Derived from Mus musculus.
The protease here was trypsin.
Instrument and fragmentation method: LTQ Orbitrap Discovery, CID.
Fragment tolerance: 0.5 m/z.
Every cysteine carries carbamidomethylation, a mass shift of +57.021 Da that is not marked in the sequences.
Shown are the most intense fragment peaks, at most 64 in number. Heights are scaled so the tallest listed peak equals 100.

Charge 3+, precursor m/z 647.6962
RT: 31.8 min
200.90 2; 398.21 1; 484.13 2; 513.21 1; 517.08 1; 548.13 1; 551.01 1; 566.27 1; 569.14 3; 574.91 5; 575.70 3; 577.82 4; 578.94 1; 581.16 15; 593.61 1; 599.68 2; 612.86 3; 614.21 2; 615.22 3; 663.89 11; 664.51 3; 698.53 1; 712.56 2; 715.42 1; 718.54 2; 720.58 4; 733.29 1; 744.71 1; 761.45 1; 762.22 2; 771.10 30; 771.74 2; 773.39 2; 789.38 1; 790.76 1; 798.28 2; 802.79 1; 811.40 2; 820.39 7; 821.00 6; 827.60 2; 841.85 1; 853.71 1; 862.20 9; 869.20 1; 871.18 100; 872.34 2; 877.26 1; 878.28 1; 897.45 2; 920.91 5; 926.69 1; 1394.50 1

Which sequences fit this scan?
- TVTVTLGDEKGKVHESIK (99%)

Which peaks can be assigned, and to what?
y10 2+ 577.82, y12 2+ +GD 663.89, y13 2+ +L 720.58, y14 2+ +T 771.10, y15 2+ +V 820.39, y16 2+ +T 871.18, y16 3+ 581.16, y17 2+ +V 920.91, y17 3+ 614.21, b2 +TV 200.90, b13 2+ 664.51, b15 2+ +HE 798.28, y15-H2O 2+ 811.40, y16-H2O 2+ or y16-NH3 2+ 862.20

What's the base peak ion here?
That peak, m/z 871.18, is y16 2+: the last 16 residues (TVTLGDEKGKVHESIK), charge 2+.

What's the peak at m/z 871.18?
Ion: y16 2+. m/z: 871.18. Corresponds to the last 16 residues (TVTLGDEKGKVHESIK), charge 2+.

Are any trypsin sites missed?
missed=2; after K10 and K12.